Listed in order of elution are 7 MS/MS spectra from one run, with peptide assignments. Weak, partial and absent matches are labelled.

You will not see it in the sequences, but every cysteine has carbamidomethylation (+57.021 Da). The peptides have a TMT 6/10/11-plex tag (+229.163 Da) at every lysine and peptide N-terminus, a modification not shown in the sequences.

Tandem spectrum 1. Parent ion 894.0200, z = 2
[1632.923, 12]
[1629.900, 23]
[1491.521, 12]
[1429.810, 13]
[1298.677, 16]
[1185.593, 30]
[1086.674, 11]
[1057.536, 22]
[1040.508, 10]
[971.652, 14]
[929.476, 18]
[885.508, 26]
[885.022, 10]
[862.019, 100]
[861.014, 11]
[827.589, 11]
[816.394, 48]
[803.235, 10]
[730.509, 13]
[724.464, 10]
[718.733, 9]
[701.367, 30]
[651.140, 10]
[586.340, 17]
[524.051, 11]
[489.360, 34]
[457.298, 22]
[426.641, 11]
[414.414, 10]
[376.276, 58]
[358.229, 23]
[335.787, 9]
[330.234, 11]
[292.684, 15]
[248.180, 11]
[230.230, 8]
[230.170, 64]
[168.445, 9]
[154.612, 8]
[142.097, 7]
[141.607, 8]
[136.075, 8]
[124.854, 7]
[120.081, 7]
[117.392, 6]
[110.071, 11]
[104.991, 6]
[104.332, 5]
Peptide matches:
- QVEDDIQQLLK	0.99
Matched intensity: 57%
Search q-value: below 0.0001
From protein: 26S proteasome regulatory subunit 7 (PSMC2, A0ABI7XUM1)
Organism: Felis catus
Annotated peaks:
[1632.923, 12] [none]
[1629.900, 23] [none]
[1491.521, 12] [none]
[1429.810, 13] [y10]
[1298.677, 16] [b9]
[1185.593, 30] [b8]
[1086.674, 11] [y7]
[1057.536, 22] [b7]
[1040.508, 10] [b7-17]
[971.652, 14] [y6]
[929.476, 18] [b6]
[885.508, 26] [prec-17^2]
[885.022, 10] [prec-18^2]
[862.019, 100] [none]
[861.014, 11] [none]
[827.589, 11] [none]
[816.394, 48] [b5]
[803.235, 10] [none]
[730.509, 13] [y4]
[724.464, 10] [none]
[718.733, 9] [none]
[701.367, 30] [b4]
[651.140, 10] [none]
[586.340, 17] [b3]
[524.051, 11] [none]
[489.360, 34] [y2]
[457.298, 22] [b2]
[426.641, 11] [none]
[414.414, 10] [none]
[376.276, 58] [y1]
[358.229, 23] [b1]
[335.787, 9] [none]
[330.234, 11] [a1]
[292.684, 15] [none]
[248.180, 11] [none]
[230.230, 8] [none]
[230.170, 64] [tag ion]
[168.445, 9] [none]
[154.612, 8] [none]
[142.097, 7] [none]
[141.607, 8] [none]
[136.075, 8] [none]
[124.854, 7] [none]
[120.081, 7] [none]
[117.392, 6] [none]
[110.071, 11] [none]
[104.991, 6] [none]
[104.332, 5] [none]

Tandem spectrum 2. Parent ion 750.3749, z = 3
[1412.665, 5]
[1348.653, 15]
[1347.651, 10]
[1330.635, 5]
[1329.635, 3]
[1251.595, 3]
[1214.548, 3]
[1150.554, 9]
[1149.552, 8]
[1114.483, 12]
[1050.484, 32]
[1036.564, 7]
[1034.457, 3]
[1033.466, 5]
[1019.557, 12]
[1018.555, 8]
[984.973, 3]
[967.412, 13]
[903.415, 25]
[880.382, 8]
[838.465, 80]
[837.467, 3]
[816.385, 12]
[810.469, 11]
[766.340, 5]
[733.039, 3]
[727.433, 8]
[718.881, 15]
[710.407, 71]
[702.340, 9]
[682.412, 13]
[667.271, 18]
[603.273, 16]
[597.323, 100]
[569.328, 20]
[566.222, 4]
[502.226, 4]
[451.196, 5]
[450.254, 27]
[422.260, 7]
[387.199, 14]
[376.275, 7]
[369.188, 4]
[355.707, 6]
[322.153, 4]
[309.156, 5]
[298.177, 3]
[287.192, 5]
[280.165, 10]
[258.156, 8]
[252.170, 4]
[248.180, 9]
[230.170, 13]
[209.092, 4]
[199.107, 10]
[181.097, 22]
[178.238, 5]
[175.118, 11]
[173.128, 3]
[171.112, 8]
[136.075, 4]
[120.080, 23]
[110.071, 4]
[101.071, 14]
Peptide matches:
- GYFIQPTVFSNVTDEM[+15.9949]R	0.99
Matched intensity: 85%
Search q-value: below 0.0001
From protein: Aldehyde dehydrogenase domain-containing protein (ALDH1A1, A0ABI7Y9T4)
Organism: Felis catus
Annotated peaks:
[1412.665, 5] [none]
[1348.653, 15] [y12-64 iso1]
[1347.651, 10] [y12-64]
[1330.635, 5] [none]
[1329.635, 3] [none]
[1251.595, 3] [none]
[1214.548, 3] [none]
[1150.554, 9] [y10-64 iso1]
[1149.552, 8] [y10-64]
[1114.483, 12] [y9]
[1050.484, 32] [y9-64]
[1036.564, 7] [b7]
[1034.457, 3] [none]
[1033.466, 5] [none]
[1019.557, 12] [none]
[1018.555, 8] [b7-18]
[984.973, 3] [none]
[967.412, 13] [y8]
[903.415, 25] [y8-64]
[880.382, 8] [y7]
[838.465, 80] [b5]
[837.467, 3] [none]
[816.385, 12] [y7-64]
[810.469, 11] [a5]
[766.340, 5] [y6]
[733.039, 3] [none]
[727.433, 8] [none]
[718.881, 15] [none]
[710.407, 71] [b4]
[702.340, 9] [y6-64]
[682.412, 13] [a4]
[667.271, 18] [y5]
[603.273, 16] [y5-64]
[597.323, 100] [b3]
[569.328, 20] [a3]
[566.222, 4] [y4]
[502.226, 4] [y4-64]
[451.196, 5] [y3]
[450.254, 27] [b2]
[422.260, 7] [a2]
[387.199, 14] [y3-64]
[376.275, 7] [none]
[369.188, 4] [none]
[355.707, 6] [none]
[322.153, 4] [y2]
[309.156, 5] [none]
[298.177, 3] [int. PTV]
[287.192, 5] [b1]
[280.165, 10] [int. PTV-18]
[258.156, 8] [y2-64]
[252.170, 4] [none]
[248.180, 9] [none]
[230.170, 13] [tag ion]
[209.092, 4] [none]
[199.107, 10] [int. PT]
[181.097, 22] [int. PT-18]
[178.238, 5] [none]
[175.118, 11] [y1]
[173.128, 3] [none]
[171.112, 8] [int. PT-28]
[136.075, 4] [Imm-Y]
[120.080, 23] [Imm-F]
[110.071, 4] [none]
[101.071, 14] [Imm-Q]

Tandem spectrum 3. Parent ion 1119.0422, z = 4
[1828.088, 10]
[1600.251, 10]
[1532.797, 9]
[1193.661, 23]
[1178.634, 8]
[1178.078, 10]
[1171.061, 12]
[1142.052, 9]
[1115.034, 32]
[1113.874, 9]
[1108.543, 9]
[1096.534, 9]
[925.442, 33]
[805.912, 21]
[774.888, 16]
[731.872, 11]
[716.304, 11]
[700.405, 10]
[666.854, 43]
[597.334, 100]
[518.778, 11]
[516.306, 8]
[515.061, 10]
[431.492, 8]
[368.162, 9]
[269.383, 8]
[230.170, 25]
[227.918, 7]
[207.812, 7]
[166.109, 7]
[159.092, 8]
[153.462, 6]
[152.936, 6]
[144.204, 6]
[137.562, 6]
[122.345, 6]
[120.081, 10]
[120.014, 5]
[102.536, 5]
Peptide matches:
- GCNIKGEDESWDFGTGAGFYVDATEDPWKTNYR	0.60
Annotated peaks:
[1828.088, 10] [none]
[1600.251, 10] [none]
[1532.797, 9] [none]
[1193.661, 23] [y7]
[1178.634, 8] [none]
[1178.078, 10] [none]
[1171.061, 12] [none]
[1142.052, 9] [none]
[1115.034, 32] [none]
[1113.874, 9] [none]
[1108.543, 9] [none]
[1096.534, 9] [none]
[925.442, 33] [b12^2]
[805.912, 21] [none]
[774.888, 16] [b10^2]
[731.872, 11] [none]
[716.304, 11] [none]
[700.405, 10] [none]
[666.854, 43] [b8^2]
[597.334, 100] [y7^2]
[518.778, 11] [none]
[516.306, 8] [b5^2]
[515.061, 10] [none]
[431.492, 8] [none]
[368.162, 9] [int. GFY]
[269.383, 8] [none]
[230.170, 25] [tag ion]
[227.918, 7] [none]
[207.812, 7] [none]
[166.109, 7] [none]
[159.092, 8] [Imm-W]
[153.462, 6] [none]
[152.936, 6] [none]
[144.204, 6] [none]
[137.562, 6] [none]
[122.345, 6] [none]
[120.081, 10] [Imm-F]
[120.014, 5] [none]
[102.536, 5] [none]

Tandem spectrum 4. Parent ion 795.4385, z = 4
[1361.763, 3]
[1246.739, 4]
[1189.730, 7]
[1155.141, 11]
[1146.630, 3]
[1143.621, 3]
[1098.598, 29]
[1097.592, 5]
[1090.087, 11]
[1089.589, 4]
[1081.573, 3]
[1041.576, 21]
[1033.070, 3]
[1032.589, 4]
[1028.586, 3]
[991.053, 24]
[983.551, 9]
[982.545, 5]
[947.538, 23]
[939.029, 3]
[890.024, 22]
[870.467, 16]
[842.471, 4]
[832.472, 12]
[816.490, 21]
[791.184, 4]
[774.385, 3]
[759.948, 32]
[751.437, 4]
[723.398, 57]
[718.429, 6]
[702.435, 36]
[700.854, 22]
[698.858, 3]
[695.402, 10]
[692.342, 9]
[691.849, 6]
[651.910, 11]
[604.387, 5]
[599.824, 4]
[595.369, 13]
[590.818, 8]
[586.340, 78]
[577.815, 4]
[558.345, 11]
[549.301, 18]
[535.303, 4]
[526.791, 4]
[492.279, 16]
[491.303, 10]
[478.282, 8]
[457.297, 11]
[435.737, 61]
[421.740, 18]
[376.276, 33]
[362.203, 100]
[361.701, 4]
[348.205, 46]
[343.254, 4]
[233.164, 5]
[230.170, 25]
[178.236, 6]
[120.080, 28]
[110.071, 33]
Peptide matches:
- LNEHFLNTSDFLDTIKNNLDK	0.99
Matched intensity: 88%
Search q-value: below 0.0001
From protein: Isocitrate dehydrogenase [NADP] (IDH2, A0ABI7YM89)
Organism: Felis catus
Annotated peaks:
[1361.763, 3] [none]
[1246.739, 4] [none]
[1189.730, 7] [y6]
[1155.141, 11] [y16^2]
[1146.630, 3] [y16-17^2]
[1143.621, 3] [none]
[1098.598, 29] [y15^2]
[1097.592, 5] [b7]
[1090.087, 11] [y15-17^2]
[1089.589, 4] [y15-18^2]
[1081.573, 3] [none]
[1041.576, 21] [y14^2]
[1033.070, 3] [y14-17^2]
[1032.589, 4] [none]
[1028.586, 3] [none]
[991.053, 24] [y13^2]
[983.551, 9] [b6]
[982.545, 5] [y13-17^2]
[947.538, 23] [y12^2]
[939.029, 3] [y12-17^2]
[890.024, 22] [y11^2]
[870.467, 16] [b5]
[842.471, 4] [a5]
[832.472, 12] [y5]
[816.490, 21] [y10^2]
[791.184, 4] [prec-17^4]
[774.385, 3] [b11^2]
[759.948, 32] [y9^2]
[751.437, 4] [y9-17^2]
[723.398, 57] [b4]
[718.429, 6] [y4]
[702.435, 36] [y8^2]
[700.854, 22] [b10^2]
[698.858, 3] [none]
[695.402, 10] [a4]
[692.342, 9] [b10-17^2]
[691.849, 6] [b10-18^2]
[651.910, 11] [y7^2]
[604.387, 5] [y3]
[599.824, 4] [b8^2]
[595.369, 13] [y6^2]
[590.818, 8] [b8-18^2]
[586.340, 78] [b3]
[577.815, 4] [none]
[558.345, 11] [a3]
[549.301, 18] [b7^2]
[535.303, 4] [none]
[526.791, 4] [none]
[492.279, 16] [b6^2]
[491.303, 10] [y2]
[478.282, 8] [none]
[457.297, 11] [b2]
[435.737, 61] [b5^2]
[421.740, 18] [none]
[376.276, 33] [y1]
[362.203, 100] [b4^2]
[361.701, 4] [none]
[348.205, 46] [none]
[343.254, 4] [b1]
[233.164, 5] [none]
[230.170, 25] [tag ion]
[178.236, 6] [none]
[120.080, 28] [Imm-F]
[110.071, 33] [Imm-H]

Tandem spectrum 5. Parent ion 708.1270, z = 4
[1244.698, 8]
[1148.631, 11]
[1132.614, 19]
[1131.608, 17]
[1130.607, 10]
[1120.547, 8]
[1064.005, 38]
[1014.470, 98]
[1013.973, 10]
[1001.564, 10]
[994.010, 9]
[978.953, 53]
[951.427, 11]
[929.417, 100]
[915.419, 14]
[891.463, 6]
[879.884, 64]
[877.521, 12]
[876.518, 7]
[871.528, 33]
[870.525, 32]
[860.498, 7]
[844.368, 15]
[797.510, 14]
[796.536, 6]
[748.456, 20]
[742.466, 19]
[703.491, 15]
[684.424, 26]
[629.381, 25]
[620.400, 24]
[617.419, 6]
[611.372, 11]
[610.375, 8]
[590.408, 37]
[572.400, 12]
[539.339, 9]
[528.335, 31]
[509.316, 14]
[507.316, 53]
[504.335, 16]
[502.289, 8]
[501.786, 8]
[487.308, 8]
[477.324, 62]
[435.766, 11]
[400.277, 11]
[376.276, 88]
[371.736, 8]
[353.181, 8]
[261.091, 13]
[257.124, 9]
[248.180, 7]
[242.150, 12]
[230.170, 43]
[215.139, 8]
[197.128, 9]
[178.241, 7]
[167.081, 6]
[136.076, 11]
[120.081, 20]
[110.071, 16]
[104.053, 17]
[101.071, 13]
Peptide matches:
- AFDESGDGYCRAEAVVAVLLTK	0.90
Matched intensity: 51%
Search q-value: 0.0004
From protein: Fatty acid synthase (FASN, A0ABI7YDG3)
Organism: Felis catus
Annotated peaks:
[1244.698, 8] [none]
[1148.631, 11] [none]
[1132.614, 19] [none]
[1131.608, 17] [none]
[1130.607, 10] [none]
[1120.547, 8] [b19^2]
[1064.005, 38] [b18^2]
[1014.470, 98] [b17^2]
[1013.973, 10] [none]
[1001.564, 10] [none]
[994.010, 9] [none]
[978.953, 53] [b16^2]
[951.427, 11] [b7]
[929.417, 100] [b15^2]
[915.419, 14] [none]
[891.463, 6] [none]
[879.884, 64] [b14^2]
[877.521, 12] [none]
[876.518, 7] [none]
[871.528, 33] [none]
[870.525, 32] [none]
[860.498, 7] [none]
[844.368, 15] [b13^2]
[797.510, 14] [none]
[796.536, 6] [none]
[748.456, 20] [none]
[742.466, 19] [none]
[703.491, 15] [y4]
[684.424, 26] [none]
[629.381, 25] [none]
[620.400, 24] [none]
[617.419, 6] [none]
[611.372, 11] [none]
[610.375, 8] [none]
[590.408, 37] [y3]
[572.400, 12] [y3-18]
[539.339, 9] [none]
[528.335, 31] [none]
[509.316, 14] [none]
[507.316, 53] [none]
[504.335, 16] [none]
[502.289, 8] [none]
[501.786, 8] [none]
[487.308, 8] [none]
[477.324, 62] [y2]
[435.766, 11] [none]
[400.277, 11] [none]
[376.276, 88] [y1]
[371.736, 8] [none]
[353.181, 8] [none]
[261.091, 13] [none]
[257.124, 9] [none]
[248.180, 7] [none]
[242.150, 12] [none]
[230.170, 43] [tag ion]
[215.139, 8] [int. LT]
[197.128, 9] [int. LT-18]
[178.241, 7] [none]
[167.081, 6] [none]
[136.076, 11] [Imm-Y]
[120.081, 20] [Imm-F]
[110.071, 16] [none]
[104.053, 17] [none]
[101.071, 13] [none]

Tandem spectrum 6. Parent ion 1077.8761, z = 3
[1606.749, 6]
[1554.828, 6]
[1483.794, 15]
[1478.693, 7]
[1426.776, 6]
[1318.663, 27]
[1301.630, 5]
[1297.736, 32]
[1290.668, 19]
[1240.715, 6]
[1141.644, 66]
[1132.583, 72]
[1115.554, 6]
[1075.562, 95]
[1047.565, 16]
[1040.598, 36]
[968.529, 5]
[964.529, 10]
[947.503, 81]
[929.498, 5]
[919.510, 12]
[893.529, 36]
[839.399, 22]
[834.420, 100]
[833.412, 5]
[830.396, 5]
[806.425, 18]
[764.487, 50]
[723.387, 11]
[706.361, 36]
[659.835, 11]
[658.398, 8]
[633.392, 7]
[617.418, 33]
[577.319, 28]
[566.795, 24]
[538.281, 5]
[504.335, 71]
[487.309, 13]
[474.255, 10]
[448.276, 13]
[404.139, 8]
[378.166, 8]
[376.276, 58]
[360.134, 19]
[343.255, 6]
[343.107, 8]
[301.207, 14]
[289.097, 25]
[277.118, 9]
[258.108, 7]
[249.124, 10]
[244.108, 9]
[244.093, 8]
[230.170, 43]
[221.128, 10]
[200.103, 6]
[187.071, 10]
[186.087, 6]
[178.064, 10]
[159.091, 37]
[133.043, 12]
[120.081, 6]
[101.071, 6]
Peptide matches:
- AFEEQLQGWCQAAGEGVTFEFIQK	0.99
Matched intensity: 89%
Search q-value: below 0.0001
From protein: N-acyl-aliphatic-L-amino acid amidohydrolase (GFUS, A0ABI8A0W7)
Organism: Felis catus
Annotated peaks:
[1606.749, 6] [b11]
[1554.828, 6] [y12]
[1483.794, 15] [y11]
[1478.693, 7] [b10]
[1426.776, 6] [y10]
[1318.663, 27] [b9]
[1301.630, 5] [b9-17]
[1297.736, 32] [y9]
[1290.668, 19] [a9]
[1240.715, 6] [y8]
[1141.644, 66] [y7]
[1132.583, 72] [b8]
[1115.554, 6] [b8-17]
[1075.562, 95] [b7]
[1047.565, 16] [a7]
[1040.598, 36] [y6]
[968.529, 5] [none]
[964.529, 10] [none]
[947.503, 81] [b6]
[929.498, 5] [b6-18]
[919.510, 12] [a6]
[893.529, 36] [y5]
[839.399, 22] [none]
[834.420, 100] [b5]
[833.412, 5] [none]
[830.396, 5] [none]
[806.425, 18] [a5]
[764.487, 50] [y4]
[723.387, 11] [none]
[706.361, 36] [b4]
[659.835, 11] [none]
[658.398, 8] [none]
[633.392, 7] [none]
[617.418, 33] [y3]
[577.319, 28] [b3]
[566.795, 24] [none]
[538.281, 5] [none]
[504.335, 71] [y2]
[487.309, 13] [y2-17]
[474.255, 10] [none]
[448.276, 13] [b2]
[404.139, 8] [int. GWC]
[378.166, 8] [int. TFE]
[376.276, 58] [y1]
[360.134, 19] [int. CQA]
[343.255, 6] [none]
[343.107, 8] [none]
[301.207, 14] [b1]
[289.097, 25] [int. CQ]
[277.118, 9] [int. FE]
[258.108, 7] [int. EQ]
[249.124, 10] [int. TF]
[244.108, 9] [int. GW]
[244.093, 8] [int. GEG]
[230.170, 43] [tag ion]
[221.128, 10] [int. TF-28]
[200.103, 6] [int. QA]
[187.071, 10] [int. GE]
[186.087, 6] [int. QG]
[178.064, 10] [none]
[159.091, 37] [Imm-W]
[133.043, 12] [Imm-C(cam)]
[120.081, 6] [Imm-F]
[101.071, 6] [Imm-Q]

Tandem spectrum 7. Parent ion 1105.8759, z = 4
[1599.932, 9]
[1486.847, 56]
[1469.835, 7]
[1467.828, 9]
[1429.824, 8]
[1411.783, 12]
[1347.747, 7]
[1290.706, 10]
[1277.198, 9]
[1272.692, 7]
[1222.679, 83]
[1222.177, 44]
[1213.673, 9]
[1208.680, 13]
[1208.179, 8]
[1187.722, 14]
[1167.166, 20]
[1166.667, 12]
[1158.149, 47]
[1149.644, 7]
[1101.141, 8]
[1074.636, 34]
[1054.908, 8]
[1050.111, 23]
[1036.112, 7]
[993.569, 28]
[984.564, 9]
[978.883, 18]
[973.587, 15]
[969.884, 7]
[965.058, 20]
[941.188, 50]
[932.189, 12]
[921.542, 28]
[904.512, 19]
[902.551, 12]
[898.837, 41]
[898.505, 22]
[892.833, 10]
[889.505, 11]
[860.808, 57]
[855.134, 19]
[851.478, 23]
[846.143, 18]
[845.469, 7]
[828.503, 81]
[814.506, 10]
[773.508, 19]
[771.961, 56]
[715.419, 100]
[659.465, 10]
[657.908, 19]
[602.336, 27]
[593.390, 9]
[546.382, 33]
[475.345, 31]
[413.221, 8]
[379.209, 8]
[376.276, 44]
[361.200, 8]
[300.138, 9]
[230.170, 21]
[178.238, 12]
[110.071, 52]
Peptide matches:
- LGSDLKLEDILWSGLTDQHIQLPMAITAENLAVK	0.99
Matched intensity: 82%
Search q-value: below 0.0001
From protein: Acetyl-CoA acyltransferase 2 (ACAA2, A0ABI7Y556)
Organism: Felis catus
Annotated peaks:
[1599.932, 9] [y13]
[1486.847, 56] [y12]
[1469.835, 7] [y12-17]
[1467.828, 9] [b22^2]
[1429.824, 8] [b9]
[1411.783, 12] [none]
[1347.747, 7] [none]
[1290.706, 10] [b19^2]
[1277.198, 9] [none]
[1272.692, 7] [none]
[1222.679, 83] [b18^2 iso1]
[1222.177, 44] [b18^2]
[1213.673, 9] [b18-17^2]
[1208.680, 13] [none]
[1208.179, 8] [none]
[1187.722, 14] [y9]
[1167.166, 20] [none]
[1166.667, 12] [none]
[1158.149, 47] [b17^2]
[1149.644, 7] [b17-17^2]
[1101.141, 8] [none]
[1074.636, 34] [y8]
[1054.908, 8] [b24^3]
[1050.111, 23] [b15^2]
[1036.112, 7] [none]
[993.569, 28] [b14^2]
[984.564, 9] [b14-18^2]
[978.883, 18] [b22^3]
[973.587, 15] [y7]
[969.884, 7] [none]
[965.058, 20] [b13^2]
[941.188, 50] [b21^3]
[932.189, 12] [none]
[921.542, 28] [b12^2]
[904.512, 19] [none]
[902.551, 12] [y6]
[898.837, 41] [b20^3 iso1]
[898.505, 22] [b20^3]
[892.833, 10] [none]
[889.505, 11] [none]
[860.808, 57] [b19^3]
[855.134, 19] [none]
[851.478, 23] [none]
[846.143, 18] [none]
[845.469, 7] [none]
[828.503, 81] [b11^2]
[814.506, 10] [none]
[773.508, 19] [y5]
[771.961, 56] [b10^2]
[715.419, 100] [b5]
[659.465, 10] [y4]
[657.908, 19] [b8^2]
[602.336, 27] [b4]
[593.390, 9] [b7^2]
[546.382, 33] [y3]
[475.345, 31] [y2]
[413.221, 8] [int. LPMA]
[379.209, 8] [int. QHI]
[376.276, 44] [y1]
[361.200, 8] [none]
[300.138, 9] [int. PMA]
[230.170, 21] [tag ion]
[178.238, 12] [none]
[110.071, 52] [Imm-H]

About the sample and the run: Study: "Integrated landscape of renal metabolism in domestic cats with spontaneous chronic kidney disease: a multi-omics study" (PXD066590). Origin (species): Felis catus. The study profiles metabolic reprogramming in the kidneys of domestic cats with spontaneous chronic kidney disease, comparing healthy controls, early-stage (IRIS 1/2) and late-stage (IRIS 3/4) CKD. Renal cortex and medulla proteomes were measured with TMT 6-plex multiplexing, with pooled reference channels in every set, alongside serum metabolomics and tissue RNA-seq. Sample conditions: material: kidney medulla. The digestion used trypsin. Mass spectrometer used: Orbitrap Fusion Lumos.